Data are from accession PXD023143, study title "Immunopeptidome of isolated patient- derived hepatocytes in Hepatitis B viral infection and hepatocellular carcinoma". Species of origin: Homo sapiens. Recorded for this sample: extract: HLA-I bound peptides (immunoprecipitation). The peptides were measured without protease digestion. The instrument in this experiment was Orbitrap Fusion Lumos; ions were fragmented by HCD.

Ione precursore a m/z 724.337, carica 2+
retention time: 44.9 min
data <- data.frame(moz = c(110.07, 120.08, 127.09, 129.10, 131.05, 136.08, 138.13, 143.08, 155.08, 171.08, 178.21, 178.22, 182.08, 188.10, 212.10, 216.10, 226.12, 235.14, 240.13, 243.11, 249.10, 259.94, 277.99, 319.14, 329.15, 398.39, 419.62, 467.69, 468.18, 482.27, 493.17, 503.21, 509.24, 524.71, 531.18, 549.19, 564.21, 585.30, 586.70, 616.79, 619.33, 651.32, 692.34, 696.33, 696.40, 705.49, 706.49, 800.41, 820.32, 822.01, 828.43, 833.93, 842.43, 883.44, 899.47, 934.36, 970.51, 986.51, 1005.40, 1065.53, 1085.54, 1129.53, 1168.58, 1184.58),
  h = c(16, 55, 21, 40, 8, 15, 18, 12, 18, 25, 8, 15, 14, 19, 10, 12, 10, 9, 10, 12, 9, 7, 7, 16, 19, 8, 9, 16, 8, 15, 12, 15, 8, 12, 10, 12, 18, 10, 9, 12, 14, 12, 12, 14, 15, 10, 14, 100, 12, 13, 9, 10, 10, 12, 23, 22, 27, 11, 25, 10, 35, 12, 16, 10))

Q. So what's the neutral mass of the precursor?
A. 1446.659 Da, calculated as (m/z − 1.00728) × 2.

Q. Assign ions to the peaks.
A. y1 +Y (182.08) | y2 +H (319.14) | y6 (800.41) | y7 +V (899.47) | y8 +A (970.51) | y9 +D (1085.54) | y10^2 +M[Oxidation] (616.79) | b2 +NT (216.10) | b5 +M[Oxidation]DA (549.19) | b10 (1129.53) | y10-64 (1168.58) | b5-18 (531.18) | b10-64 (1065.53) | a2 (188.10) | p-64^2 (692.34) | int PRID (482.27) | int PRIDH (619.33) | immonium H (110.07) | immonium Y (136.08)

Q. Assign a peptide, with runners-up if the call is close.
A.
  NTM[Oxidation]DAVPRIDHY, near certain, 99%

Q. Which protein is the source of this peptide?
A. Solute carrier family 12 member 2 (SLC12A2, P55011), residues 216 to 227.

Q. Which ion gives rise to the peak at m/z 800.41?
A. m/z 800.41 represents y6, namely the last 6 residues (PRIDHY), charge 1+.

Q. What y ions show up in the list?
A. y1, y2, y6, y7, y8, y9 and y10.